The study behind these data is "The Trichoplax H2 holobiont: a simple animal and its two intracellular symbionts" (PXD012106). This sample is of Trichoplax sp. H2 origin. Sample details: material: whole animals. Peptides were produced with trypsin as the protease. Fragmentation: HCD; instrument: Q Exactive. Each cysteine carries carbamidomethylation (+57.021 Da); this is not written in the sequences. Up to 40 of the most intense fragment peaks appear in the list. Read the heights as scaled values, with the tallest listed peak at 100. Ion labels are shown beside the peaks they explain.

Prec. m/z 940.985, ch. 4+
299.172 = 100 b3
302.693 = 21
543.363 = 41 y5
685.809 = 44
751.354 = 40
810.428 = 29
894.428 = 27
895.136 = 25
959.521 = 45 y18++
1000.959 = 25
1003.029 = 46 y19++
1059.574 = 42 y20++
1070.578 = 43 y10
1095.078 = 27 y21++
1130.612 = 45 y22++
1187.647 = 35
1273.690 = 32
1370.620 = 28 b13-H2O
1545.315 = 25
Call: NAITDEDDTIQTAIAALSSVLSADFKPSDLDVGIVR, weak, 60%